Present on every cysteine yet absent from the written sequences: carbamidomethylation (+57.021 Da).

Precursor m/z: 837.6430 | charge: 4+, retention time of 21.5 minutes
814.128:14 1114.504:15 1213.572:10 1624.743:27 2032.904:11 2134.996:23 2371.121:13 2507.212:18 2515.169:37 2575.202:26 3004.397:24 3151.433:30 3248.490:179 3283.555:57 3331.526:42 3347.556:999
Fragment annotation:
* 2135.00 = y17
* 2371.12 = y19 +HV
* 2575.20 = y21 +FG
* 3004.40 = y25
* 3151.43 = y26 +M(ox)
* 3248.49 = y27 +P
* 1624.74 = y27^2+
* 1114.50 = b10
* 1213.57 = b11 +V
* 3347.56 = prec
Putative peptide: VPM(ox)NTVDFGHVTEEWRDLQSAEKEEQEK [90%]
Formula: C143H219N39O52S; Mass error: +0.5 ppm; Share of listed intensity explained: 88%; Cleavages seen: 7 of 27; Species: Mus musculus; Measured neutral mass: 3346.543 Da; Residues the ladder does not order: N4-D7, F8-G9, T12-K28

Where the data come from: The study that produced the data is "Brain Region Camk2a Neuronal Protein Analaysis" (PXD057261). Organism(s): Mus musculus. Conditions of this sample: extract: BONCAT-labelled protein enrichment (DBCO beads). The digest was prepared with trypsin. Mass spectrometer: timsTOF Pro.